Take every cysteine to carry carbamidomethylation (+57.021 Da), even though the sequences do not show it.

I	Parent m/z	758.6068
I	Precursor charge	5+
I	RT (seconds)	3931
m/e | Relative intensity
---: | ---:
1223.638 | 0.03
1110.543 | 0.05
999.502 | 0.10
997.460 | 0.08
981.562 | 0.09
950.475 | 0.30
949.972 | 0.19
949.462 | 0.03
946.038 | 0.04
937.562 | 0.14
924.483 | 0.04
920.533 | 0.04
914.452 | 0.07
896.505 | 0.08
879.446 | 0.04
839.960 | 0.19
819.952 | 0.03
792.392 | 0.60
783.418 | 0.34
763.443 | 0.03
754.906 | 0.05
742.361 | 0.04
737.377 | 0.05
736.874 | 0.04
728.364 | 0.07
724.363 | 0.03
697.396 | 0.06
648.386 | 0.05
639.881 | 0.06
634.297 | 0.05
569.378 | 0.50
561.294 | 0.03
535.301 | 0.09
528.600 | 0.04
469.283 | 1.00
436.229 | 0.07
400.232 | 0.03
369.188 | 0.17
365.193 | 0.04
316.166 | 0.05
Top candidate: GLGHAVLCAAPHVGDQPFAVLLGDDLIDPRDPLLAR
How sure: 0.99
Competing matches: n/a
Modified residues: only the fixed ones
Chemical formula: C169H270N48O49S
Precursor error: +3.8 ppm
Matched intensity: 90%
Bonds covered: 17 of 35
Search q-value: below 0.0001
Residues the ladder does not order: G1-H4, C8-A9, A10-D15, P17-F18, L26-D28, P29-D31, P32-R36
Assignments: 569.38 = y5, 937.56 = y8, 469.28 = y8 2+, 639.88 = y11 2+, 697.40 = y12 2+, 754.91 = y13 2+, 783.42 = y14 2+, 839.96 = y15 2+, 896.51 = y16 2+, 946.04 = y17 2+, 981.56 = y18 2+, 365.19 = b4, 436.23 = b5, 535.30 = b6, 648.39 = b7, 879.45 = b9, 728.36 = b15 2+, 792.39 = b16 2+, 528.60 = b16 3+, 914.45 = b18 2+, 949.97 = b19 2+, 999.50 = b20 2+, 920.53 = y8-NH3, 316.17 = PFA internal, 369.19 = DPR internal, 634.30 = PHVGDQ internal, 950.48 = b19 2+ M+1

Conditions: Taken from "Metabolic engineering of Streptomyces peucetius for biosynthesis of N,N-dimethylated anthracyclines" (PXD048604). The sample is from Streptomyces peucetius subsp. caesius. Protease for the digest: trypsin. MS2 spectra: HCD, acquired on Q Exactive HF.